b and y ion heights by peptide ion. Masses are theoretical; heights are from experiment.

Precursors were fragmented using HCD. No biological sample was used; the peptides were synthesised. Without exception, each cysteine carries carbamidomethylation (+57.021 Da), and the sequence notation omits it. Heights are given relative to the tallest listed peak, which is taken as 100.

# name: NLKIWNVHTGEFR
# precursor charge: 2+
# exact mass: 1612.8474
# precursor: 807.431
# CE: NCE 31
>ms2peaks
x=175.119 y=8 y1
x=228.134 y=21 b2
x=322.187 y=18 y2
x=356.229 y=16 b3
x=469.313 y=43 b4
x=508.251 y=8 y4
x=573.278 y=6 y9++
x=609.299 y=15 y5
x=629.820 y=4 y10++
x=655.393 y=5 b5
x=693.867 y=34 y11++
x=746.358 y=41 y6
x=750.410 y=7 y12++
x=769.436 y=2 b6
x=845.426 y=16 y7
x=868.504 y=4 b7
x=959.469 y=38 y8
x=1005.563 y=2 b8
x=1106.611 y=2 b9
x=1145.549 y=100 y9
x=1258.633 y=60 y10
x=1292.675 y=5 b11
x=1386.728 y=11 y11
x=1439.743 y=2 b12

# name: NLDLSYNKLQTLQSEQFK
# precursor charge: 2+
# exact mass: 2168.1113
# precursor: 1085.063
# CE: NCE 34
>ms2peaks
x=147.113 y=14 y1
x=228.134 y=100 b2
x=294.181 y=32 y2
x=343.161 y=93 b3
x=422.240 y=25 y3
x=456.245 y=25 b4
x=543.277 y=15 b5
x=551.282 y=22 y4
x=638.314 y=65 y5
x=702.380 y=9 b12++
x=766.373 y=32 y6
x=857.444 y=10 y14++
x=879.457 y=25 y7
x=971.499 y=27 y16++
x=980.505 y=45 y8
x=1061.563 y=21 b9
x=1108.563 y=47 y9
x=1189.621 y=16 b10
x=1221.647 y=54 y10
x=1349.742 y=19 y11
x=1463.785 y=24 y12
x=1713.881 y=12 y14

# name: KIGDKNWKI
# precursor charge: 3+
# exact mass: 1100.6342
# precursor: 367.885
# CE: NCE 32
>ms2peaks
x=132.102 y=82 y1
x=242.186 y=14 b2
x=260.197 y=100 y2
x=299.208 y=5 b3
x=344.711 y=9 y5++
x=414.235 y=43 b4
x=421.730 y=15 b7++
x=430.735 y=47 y7++
x=446.276 y=38 y3
x=487.277 y=17 y8++
x=542.330 y=23 b5
x=560.319 y=20 y4
x=688.414 y=18 y5
x=842.452 y=15 b7
x=860.462 y=68 y7

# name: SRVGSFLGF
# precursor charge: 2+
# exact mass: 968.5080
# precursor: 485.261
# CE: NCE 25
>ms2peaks
x=166.086 y=49 y1
x=223.108 y=73 y2
x=244.135 y=2 b5++
x=244.140 y=2 b2
x=317.669 y=1 b6++
x=336.192 y=6 y3
x=343.209 y=1 b3
x=374.211 y=2 b7++
x=400.230 y=1 b4
x=402.722 y=3 b8++
x=483.260 y=1 y4
x=487.262 y=4 b5
x=634.331 y=36 b6
x=726.382 y=1 y7
x=747.415 y=100 b7
x=804.436 y=57 b8

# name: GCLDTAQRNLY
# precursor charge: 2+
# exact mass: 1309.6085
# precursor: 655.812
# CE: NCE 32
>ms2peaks
x=182.081 y=15 y1
x=218.059 y=100 b2
x=295.165 y=6 y2
x=331.143 y=13 b3
x=446.170 y=7 b4
x=451.711 y=2 b8++
x=508.733 y=5 b9++
x=547.218 y=4 b5
x=565.309 y=22 y4
x=618.255 y=3 b6
x=693.368 y=28 y5
x=764.405 y=40 y6
x=865.453 y=64 y7
x=980.480 y=83 y8
x=1016.458 y=21 b9
x=1093.564 y=42 y9
x=1129.542 y=5 b10

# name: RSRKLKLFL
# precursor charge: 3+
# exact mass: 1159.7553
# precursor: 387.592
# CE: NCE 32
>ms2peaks
x=132.102 y=71 y1
x=200.624 y=7 b3++
x=264.672 y=7 b4++
x=279.170 y=30 y2
x=321.214 y=9 b5++
x=385.261 y=100 b6++
x=400.242 y=5 b3
x=441.803 y=97 b7++
x=515.338 y=73 b8++
x=641.421 y=10 b5
x=769.516 y=7 b6

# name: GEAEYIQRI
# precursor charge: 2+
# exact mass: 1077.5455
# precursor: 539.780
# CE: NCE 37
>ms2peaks
x=132.102 y=11 y1
x=187.071 y=100 b2
x=258.108 y=22 b3
x=288.203 y=20 y2
x=416.262 y=70 y3
x=529.346 y=59 y4
x=692.409 y=100 y5
x=821.452 y=45 y6
x=892.489 y=62 y7